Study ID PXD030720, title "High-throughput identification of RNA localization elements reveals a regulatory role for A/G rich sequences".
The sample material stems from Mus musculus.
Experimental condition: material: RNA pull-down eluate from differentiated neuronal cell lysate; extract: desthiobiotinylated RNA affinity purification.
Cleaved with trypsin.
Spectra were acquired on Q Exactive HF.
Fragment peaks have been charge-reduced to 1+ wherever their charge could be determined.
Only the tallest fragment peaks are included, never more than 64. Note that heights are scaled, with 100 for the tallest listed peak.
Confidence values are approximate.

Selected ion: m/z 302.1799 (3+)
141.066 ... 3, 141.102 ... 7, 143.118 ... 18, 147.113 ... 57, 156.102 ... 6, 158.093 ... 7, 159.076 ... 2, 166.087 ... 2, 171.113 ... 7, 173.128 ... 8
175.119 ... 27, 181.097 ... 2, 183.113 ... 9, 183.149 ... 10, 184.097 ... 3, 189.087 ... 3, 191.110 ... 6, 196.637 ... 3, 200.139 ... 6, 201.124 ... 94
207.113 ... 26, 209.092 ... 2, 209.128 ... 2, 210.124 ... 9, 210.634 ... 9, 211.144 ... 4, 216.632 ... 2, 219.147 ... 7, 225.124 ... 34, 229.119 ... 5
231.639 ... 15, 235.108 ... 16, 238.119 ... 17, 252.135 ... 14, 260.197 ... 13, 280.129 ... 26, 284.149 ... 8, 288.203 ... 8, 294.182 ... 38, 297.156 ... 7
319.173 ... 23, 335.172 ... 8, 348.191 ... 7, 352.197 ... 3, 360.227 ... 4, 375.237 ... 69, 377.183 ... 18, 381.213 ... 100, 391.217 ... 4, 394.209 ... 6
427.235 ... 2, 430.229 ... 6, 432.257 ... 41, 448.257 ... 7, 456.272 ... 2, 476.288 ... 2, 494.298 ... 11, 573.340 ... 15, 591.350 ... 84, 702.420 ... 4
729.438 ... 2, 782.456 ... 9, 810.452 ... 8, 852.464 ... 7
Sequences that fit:
1. NAKPLSFK (99%)
Monoisotopic mass: 903.5178 Da | Mass error: +0.1 ppm | Share of listed intensity explained: 35% | Bonds covered: 6 of 7 | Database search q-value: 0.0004 | Protein match: Peptidyl-prolyl cis-trans isomerase FKBP3 (Fkbp3, Q62446) | Position in protein: 158-165 | Species: Mus musculus | Precursor neutral mass: 903.518 Da | Residues whose order the peaks leave open: N1-A2
Fragment matches: y1 (147.113); a2 (158.093); y3++ (191.110); y2 (294.182); b3-NH3 (297.156); internal-LSF (348.191); y6++ (360.227); y3 (381.213); b4-NH3 (394.209); y4-H2O (476.288); y4 (494.298); y5-H2O (573.340); y5 (591.350); y6-NH3 (702.420)